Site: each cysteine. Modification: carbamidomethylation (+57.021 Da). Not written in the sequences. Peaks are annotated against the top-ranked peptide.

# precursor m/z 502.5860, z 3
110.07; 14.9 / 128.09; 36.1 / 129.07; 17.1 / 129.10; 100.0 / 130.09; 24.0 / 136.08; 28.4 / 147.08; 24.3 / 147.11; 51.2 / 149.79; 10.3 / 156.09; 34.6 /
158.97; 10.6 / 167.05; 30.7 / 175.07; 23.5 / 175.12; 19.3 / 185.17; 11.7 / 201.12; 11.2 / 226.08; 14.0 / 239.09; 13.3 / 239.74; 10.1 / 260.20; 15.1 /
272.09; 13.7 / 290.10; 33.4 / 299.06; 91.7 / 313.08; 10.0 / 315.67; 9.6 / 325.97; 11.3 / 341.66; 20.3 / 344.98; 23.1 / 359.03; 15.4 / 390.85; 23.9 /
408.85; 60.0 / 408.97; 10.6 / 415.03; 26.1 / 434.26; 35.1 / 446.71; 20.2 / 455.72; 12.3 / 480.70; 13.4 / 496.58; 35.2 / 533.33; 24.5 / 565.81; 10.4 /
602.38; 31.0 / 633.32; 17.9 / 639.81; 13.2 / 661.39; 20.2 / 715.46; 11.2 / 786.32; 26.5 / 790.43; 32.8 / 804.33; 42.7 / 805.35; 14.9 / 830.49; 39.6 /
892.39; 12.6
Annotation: y1 +K = 147.11, y2 +L = 260.20, y4 +SS = 434.26, y5 +V = 533.33, y6 +Q = 661.39, y7 +E = 790.43, y1-H2O = 129.10, y1-NH3 = 130.09, y10-H2O++ = 565.81, b2-H2O = 226.08, parent-H2O+++ = 496.58
Putative peptide: QDNETKEQVSSLK 0.99
Modified residues: none | Molecular formula: C61H104N18O26 | Calculated monoisotopic mass: 1504.7369 Da | Precursor mass error: -0.5 ppm | Share of listed intensity explained: 29% | Bonds covered: 6 of 12 | Protein's organism: Bacillus atrophaeus | Neutral mass: 1504.736 Da | Order not fixed by the main ion series: Q1-K6

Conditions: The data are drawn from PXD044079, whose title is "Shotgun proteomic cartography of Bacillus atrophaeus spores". The sample originates from Bacillus atrophaeus ATCC 9372. The sample: strain: ATCC 9372; material: spores; extract: SDS-PAGE single band, trypsin digest. Digestion: trypsin. These spectra were measured on Q Exactive HF.